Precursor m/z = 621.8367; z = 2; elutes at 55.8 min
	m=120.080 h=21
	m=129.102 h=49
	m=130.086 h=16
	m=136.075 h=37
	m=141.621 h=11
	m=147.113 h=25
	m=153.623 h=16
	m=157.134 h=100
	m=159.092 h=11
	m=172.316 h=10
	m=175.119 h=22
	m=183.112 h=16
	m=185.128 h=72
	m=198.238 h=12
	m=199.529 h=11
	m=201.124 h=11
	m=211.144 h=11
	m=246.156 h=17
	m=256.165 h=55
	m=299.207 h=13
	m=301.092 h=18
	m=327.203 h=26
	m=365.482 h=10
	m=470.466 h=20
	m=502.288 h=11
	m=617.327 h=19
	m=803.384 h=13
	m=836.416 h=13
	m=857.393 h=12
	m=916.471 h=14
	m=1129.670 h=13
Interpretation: ALAAIADELEAR (near certain, 99%)
Modifications: none
Elemental formula: C53H91N15O19
Theoretical neutral mass: 1241.6616 Da
Precursor error: -2.2 ppm
Share of listed intensity explained: 50%
Observed mass: 1241.659 Da
Interpreted peaks:
	m=120.080 h=21 "unknown"
	m=129.102 h=49 "unknown"
	m=130.086 h=16 "unknown"
	m=136.075 h=37 "unknown"
	m=141.621 h=11 "unknown"
	m=147.113 h=25 "unknown"
	m=153.623 h=16 "unknown"
	m=157.134 h=100 "a(2)"
	m=159.092 h=11 "unknown"
	m=172.316 h=10 "unknown"
	m=175.119 h=22 "y(1)"
	m=183.112 h=16 "unknown"
	m=185.128 h=72 "b(2)"
	m=198.238 h=12 "unknown"
	m=199.529 h=11 "unknown"
	m=201.124 h=11 "unknown"
	m=211.144 h=11 "unknown"
	m=246.156 h=17 "y(2)"
	m=256.165 h=55 "b(3)"
	m=299.207 h=13 "a(4)"
	m=301.092 h=18 "unknown"
	m=327.203 h=26 "b(4)"
	m=365.482 h=10 "unknown"
	m=470.466 h=20 "unknown"
	m=502.288 h=11 "unknown"
	m=617.327 h=19 "y(5)"
	m=803.384 h=13 "y(7)"
	m=836.416 h=13 "unknown"
	m=857.393 h=12 "unknown"
	m=916.471 h=14 "y(8)"
	m=1129.670 h=13 "unknown"

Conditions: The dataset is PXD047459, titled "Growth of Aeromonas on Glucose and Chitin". The study covers Aeromonas bestiarum and Aeromonas rivuli. Sample details: strain: DSM 13956; material: culture supernatant (secretome); medium: M9 minimal medium with amorphous chitin 0.5 g/L. The digest was prepared with trypsin. Spectra were acquired by HCD fragmentation; the instrument was Q Exactive HF.